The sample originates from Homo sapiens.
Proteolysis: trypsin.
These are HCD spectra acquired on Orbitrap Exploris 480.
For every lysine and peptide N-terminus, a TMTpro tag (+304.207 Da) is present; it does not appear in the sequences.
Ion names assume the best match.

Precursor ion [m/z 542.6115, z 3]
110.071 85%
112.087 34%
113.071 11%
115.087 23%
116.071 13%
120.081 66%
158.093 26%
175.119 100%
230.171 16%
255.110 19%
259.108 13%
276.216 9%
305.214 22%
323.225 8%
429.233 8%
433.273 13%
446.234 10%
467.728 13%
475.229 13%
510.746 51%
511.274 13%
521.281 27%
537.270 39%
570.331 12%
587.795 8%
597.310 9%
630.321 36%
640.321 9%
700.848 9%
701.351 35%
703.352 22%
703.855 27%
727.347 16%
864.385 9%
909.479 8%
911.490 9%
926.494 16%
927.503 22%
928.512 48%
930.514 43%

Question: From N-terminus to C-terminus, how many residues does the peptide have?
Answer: Peptide length = 12 residues.

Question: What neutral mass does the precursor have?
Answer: It comes to 1624.813 Da, via (m/z − 1.00728) × 3.

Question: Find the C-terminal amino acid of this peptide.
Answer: Arginine (R)

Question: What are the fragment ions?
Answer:
y1 +R: 175.12
y4 +PSS: 446.23
y6 +PS: 630.32
y7 +A: 701.35
y8 2+ +R: 429.23
y10 2+ +SE: 537.27
y11 2+ +T: 587.80
y1-NH3: 158.09
prec-CH4SO 3+: 521.28
imm R-NH3: 112.09
tag ion: 305.21

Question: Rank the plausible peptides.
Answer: M[+15.9949]TSERAPSPSSR, firm, 99%

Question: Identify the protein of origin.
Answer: Serine/arginine repetitive matrix protein 2 (SRRM2, Q9UQ35), residues 2419 to 2430.

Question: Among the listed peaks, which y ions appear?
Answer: y1, y4, y6, y7, y8, y10 and y11.

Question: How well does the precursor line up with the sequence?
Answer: The calculated m/z comes out at 542.6127, for an error of -2.3 ppm.